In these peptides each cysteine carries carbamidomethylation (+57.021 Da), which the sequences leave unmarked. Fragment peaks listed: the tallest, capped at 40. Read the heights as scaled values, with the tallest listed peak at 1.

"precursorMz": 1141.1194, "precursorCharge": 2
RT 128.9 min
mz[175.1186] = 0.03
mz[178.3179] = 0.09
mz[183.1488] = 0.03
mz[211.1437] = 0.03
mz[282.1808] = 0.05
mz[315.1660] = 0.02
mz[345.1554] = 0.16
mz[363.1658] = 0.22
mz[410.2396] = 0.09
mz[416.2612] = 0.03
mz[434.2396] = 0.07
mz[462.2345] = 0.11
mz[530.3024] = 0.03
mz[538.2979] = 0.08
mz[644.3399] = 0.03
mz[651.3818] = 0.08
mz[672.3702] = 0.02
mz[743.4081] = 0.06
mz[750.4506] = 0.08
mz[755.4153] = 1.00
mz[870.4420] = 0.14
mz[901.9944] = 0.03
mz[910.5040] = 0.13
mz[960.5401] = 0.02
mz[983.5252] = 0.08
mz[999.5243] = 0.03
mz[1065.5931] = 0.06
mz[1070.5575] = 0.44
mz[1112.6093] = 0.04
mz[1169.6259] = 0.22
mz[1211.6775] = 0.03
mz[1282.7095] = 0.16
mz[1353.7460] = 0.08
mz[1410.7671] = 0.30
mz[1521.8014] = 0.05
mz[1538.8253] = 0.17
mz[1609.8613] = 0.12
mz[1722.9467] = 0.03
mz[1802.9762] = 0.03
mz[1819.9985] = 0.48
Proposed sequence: FSQVPLAQGALVSLDPQNGAIR (prob. 0.99)
Modified residues: none | Chemical formula: C101H165N29O31 | Error: +0.7 ppm | Bonds covered: 16 of 21 | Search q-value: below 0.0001
Identified fragments:
m/z 175.1186: y1
m/z 183.1488: internal-PL-CO
m/z 211.1437: internal-PL
m/z 282.1808: internal-PLA
m/z 315.1660: internal-SQV
m/z 345.1554: b3-H2O
m/z 363.1658: b3
m/z 410.2396: internal-PLAQ
m/z 416.2612: y4
m/z 434.2396: a4
m/z 462.2345: b4
m/z 530.3024: y5
m/z 538.2979: internal-PLAQGA
m/z 672.3702: b6
m/z 743.4081: b7
m/z 755.4153: y7
m/z 870.4420: y8
m/z 901.9944: y18-NH3^2
m/z 910.5040: y18^2
m/z 983.5252: y9
m/z 999.5243: b10
m/z 1070.5575: y10
m/z 1112.6093: b11
m/z 1169.6259: y11
m/z 1211.6775: b12
m/z 1282.7095: y12
m/z 1353.7460: y13
m/z 1410.7671: y14
m/z 1521.8014: y15-NH3
m/z 1538.8253: y15
m/z 1609.8613: y16
m/z 1722.9467: y17
m/z 1802.9762: y18-NH3
m/z 1819.9985: y18

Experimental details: Experimental condition: organism: Homo sapiens; method: Orbitrap Fusion Lumos, trypsin digest, EThcD. Proteolysis was carried out with trypsin. Fragmentation was carried out by HCD.